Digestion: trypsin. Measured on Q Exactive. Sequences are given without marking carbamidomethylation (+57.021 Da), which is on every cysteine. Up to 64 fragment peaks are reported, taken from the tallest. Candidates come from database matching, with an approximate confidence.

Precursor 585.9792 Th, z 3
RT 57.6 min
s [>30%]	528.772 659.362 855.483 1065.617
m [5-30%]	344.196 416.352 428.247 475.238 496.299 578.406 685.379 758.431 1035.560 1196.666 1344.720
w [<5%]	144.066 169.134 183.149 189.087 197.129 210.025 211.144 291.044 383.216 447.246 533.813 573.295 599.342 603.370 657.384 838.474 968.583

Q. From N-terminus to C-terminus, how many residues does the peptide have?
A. Length: 15 residues.

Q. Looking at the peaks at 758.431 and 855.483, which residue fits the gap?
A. The residue mass of proline (P) is 97.053, which matches the gap of 97.052.

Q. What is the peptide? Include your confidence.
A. DTPVFMPLPVYLAHR (99%)

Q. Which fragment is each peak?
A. y_3 (383.216), y_4 (496.299), y_5 (659.362), y_6 (758.431), y_7 (855.483), y_7^2 (428.247), y_9 (1065.617), y_10 (1196.666), a_2 (189.087), internal PV-CO (169.134), internal PL-CO (183.149), internal PV (197.129), internal PL (211.144), internal PVF (344.196), internal PVFM (475.238), internal PVFMPL (685.379)

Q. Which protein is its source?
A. S-adenosylmethionine synthase (metK, A0AAI9EKP7), residues 142 to 156.